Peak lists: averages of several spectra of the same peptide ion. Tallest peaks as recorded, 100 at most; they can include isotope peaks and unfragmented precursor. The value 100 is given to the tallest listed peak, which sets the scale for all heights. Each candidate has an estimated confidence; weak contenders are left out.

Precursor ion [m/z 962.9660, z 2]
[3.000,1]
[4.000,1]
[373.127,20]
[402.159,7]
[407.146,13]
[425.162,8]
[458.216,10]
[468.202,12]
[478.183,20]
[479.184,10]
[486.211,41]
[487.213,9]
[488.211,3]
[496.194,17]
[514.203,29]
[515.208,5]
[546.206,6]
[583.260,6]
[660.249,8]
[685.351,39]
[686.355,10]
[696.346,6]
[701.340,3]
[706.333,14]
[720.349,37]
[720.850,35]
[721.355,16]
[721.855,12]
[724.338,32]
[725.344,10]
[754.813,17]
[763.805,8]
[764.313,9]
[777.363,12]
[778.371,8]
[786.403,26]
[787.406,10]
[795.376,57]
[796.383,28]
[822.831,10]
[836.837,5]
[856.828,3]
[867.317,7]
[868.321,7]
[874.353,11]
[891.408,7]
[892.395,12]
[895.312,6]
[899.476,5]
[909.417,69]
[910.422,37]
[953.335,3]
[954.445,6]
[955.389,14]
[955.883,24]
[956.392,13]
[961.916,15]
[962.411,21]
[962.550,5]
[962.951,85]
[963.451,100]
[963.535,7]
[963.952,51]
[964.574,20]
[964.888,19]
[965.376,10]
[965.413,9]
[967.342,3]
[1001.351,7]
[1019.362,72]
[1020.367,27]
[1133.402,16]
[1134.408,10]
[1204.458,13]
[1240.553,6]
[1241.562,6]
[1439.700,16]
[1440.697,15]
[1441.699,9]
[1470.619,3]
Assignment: GGEEIPAQDEITPLGNER (highly likely)
Ion assignments: b4 373.127 | a5 458.216 | b5-H2O 468.202 | b5 486.211 | b5 iso1 487.213 | b5 iso2 488.211 | b6 583.260 | y6 685.351 | y6 iso1 686.355 | y13++ 720.349 | y13++ iso1 720.850 | y13++ iso2 721.355 | y13++ iso3 721.855 | y7 786.403 | y7 iso1 787.406 | y8 899.476 | precursor-NH3++ 954.445 | precursor++ 962.951 | precursor++ iso1 963.451 | precursor++ iso2 963.952 | b12 1240.553 | b12 iso1 1241.562 | y13 1439.700 | y13 iso1 1440.697 | y13 iso2 1441.699

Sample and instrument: The biological source of the sample is Zea mays. Fragmented using CID.